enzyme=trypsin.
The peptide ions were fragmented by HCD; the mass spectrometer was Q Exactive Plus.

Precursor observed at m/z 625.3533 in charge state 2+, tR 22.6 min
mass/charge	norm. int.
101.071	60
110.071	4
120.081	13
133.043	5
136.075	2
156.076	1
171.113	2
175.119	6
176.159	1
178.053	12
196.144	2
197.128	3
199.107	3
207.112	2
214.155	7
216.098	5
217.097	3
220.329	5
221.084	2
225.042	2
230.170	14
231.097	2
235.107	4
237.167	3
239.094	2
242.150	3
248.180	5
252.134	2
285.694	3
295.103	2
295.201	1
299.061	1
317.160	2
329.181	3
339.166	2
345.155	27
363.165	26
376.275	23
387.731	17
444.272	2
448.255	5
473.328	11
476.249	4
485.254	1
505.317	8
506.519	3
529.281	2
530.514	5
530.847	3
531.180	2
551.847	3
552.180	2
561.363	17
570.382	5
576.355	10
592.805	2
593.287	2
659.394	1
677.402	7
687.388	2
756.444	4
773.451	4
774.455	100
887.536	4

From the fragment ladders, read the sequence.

The precursor's neutral mass is 1248.692 Da, given m/z 625.3533 and charge 2+.

y series, C-terminal residue first, counted from water plus a proton (19.018):
y1 376.275: +357.257 = K(+229.16)
y2 505.317: +129.042 = E
y3 576.355: +71.038 = A
y4 677.402: +101.047 = T
y5 774.455: +97.053 = P
y6 887.536: +113.081 = L/I
From the last y ion to the intact peptide (MH+): 362.16 = a stretch that the mass alone does not identify

In the b series, reading runs from the N-terminus and begins at a proton (1.007):
b2 235.107: +234.100 = a gap consistent with A + Y, or F + S, or H + P
b3 363.165: +128.058 = Q
b4 476.249: +113.084 = L/I

These steps get as far as [234.100]QLPTAEK(tmt), leaving the gaps open. Mass does not tell L from I, so L stands for either.

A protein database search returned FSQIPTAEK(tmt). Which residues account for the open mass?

234.100 Da is FS, whose residues add up to 234.100.
Whole peptide: calculated 1248.692 Da, measured 1248.692.

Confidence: 99%
Matched peaks: 101.07 -> imm. Q, 120.08 -> imm. F, 171.11 -> PT-CO internal, 199.11 -> PT internal, 207.11 -> a2, 214.16 -> QI-CO internal, 216.10 -> SQ internal, 217.10 -> b2-H2O, 230.17 -> cleaved tag, 235.11 -> b2, 242.15 -> QI internal, 329.18 -> SQI internal, 345.16 -> b3-H2O, 363.17 -> b3, 376.28 -> y1, 387.73 -> y5²⁺, 444.27 -> y6²⁺, 448.26 -> a4, 476.25 -> b4, 505.32 -> y2, 576.36 -> y3, 659.39 -> y4-H2O, 677.40 -> y4, 756.44 -> y5-H2O, 774.46 -> y5, 887.54 -> y6